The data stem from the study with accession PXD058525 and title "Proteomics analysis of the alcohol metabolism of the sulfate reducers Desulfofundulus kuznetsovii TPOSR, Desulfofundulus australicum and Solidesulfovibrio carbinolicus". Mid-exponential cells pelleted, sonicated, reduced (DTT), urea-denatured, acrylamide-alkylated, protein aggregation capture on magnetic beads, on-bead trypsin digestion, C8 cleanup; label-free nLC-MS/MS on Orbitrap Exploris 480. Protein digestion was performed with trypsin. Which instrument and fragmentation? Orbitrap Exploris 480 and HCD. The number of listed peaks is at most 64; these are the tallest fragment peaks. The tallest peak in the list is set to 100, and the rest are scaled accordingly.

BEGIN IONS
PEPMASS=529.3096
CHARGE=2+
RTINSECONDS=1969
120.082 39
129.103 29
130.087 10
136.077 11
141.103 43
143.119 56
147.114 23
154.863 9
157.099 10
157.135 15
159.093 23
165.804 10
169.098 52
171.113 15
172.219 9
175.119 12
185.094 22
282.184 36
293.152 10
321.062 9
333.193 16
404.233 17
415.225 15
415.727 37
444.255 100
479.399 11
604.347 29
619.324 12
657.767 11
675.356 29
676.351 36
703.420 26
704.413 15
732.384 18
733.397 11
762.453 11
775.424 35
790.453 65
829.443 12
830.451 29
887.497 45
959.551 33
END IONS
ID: GLPSVSLWAK, secure, 98%
Formula: C50H80N12O13
Monoisotopic mass: 1056.5968 Da
Mass error: +7.4 ppm
Explained intensity: 41%
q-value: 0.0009
Protein match: Translocation and assembly module TamB C-terminal domain-containing protein (C3Y92_15395, A0A4P6I3R0)
Location: 993-1002
Matched peaks: {"129.103": "y1-H2O", "130.087": "y1-NH3", "143.119": "a2", "147.114": "y1", "159.093": "immonium W", "171.113": "b2", "404.233": "y3", "444.255": "y8(2+)", "604.347": "y5", "703.420": "y6", "790.453": "y7", "887.497": "y8"}